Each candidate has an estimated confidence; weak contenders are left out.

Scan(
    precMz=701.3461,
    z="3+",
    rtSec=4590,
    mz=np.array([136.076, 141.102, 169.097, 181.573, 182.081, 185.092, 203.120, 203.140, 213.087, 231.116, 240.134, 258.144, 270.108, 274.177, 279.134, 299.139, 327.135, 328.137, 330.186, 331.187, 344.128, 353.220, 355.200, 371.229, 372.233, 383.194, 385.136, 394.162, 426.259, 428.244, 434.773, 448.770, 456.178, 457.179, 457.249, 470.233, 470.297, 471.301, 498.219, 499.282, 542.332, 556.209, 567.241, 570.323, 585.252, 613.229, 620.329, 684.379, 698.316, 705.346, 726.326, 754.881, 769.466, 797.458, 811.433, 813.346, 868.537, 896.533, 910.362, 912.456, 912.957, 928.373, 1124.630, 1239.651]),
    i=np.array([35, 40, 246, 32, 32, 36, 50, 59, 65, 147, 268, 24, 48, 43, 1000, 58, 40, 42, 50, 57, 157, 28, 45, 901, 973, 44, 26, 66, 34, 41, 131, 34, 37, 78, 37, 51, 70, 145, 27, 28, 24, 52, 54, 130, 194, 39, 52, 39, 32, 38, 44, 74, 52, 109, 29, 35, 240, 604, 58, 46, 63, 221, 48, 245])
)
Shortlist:
1) VRDAKNLVPMDPN(+0.98)GLSDPY	high
Mods: deamidation on N13; Chemical formula: C91H144N24O31S; Precursor error: +0.7 ppm; Matched intensity: 46%; Bond coverage: 10 of 18; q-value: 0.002; Protein's organism: Homo sapiens
Peak labels: 136.08 immonium Y, 182.08 y1+, 240.13 int(GLS-H2O), 258.14 int(GLS), 270.11 int(PN(+0.98)G), 279.13 y2+, 344.13 int(PMD), 383.19 int(PN(+0.98)GL), 385.14 int(DPN(+0.98)G), 394.16 y3+, 448.77 b8++, 556.21 int(PMDPN(+0.98)), 585.25 int(PN(+0.98)GLSD), 613.23 int(PMDPN(+0.98)G), 620.33 b11++, 684.38 b6+, 754.88 b14++, 769.47 a7+, 797.46 b7+, 811.43 b15++, 868.54 a8+, 896.53 b8+, 912.46 b17++, 912.96 b17++ isotope, 1124.63 b10+, 1239.65 b11+

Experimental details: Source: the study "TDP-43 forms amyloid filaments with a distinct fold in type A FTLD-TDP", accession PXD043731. Taxonomy: Homo sapiens. Digestion protease: chymotrypsin. Instrument: Orbitrap Eclipse; fragmentation: HCD.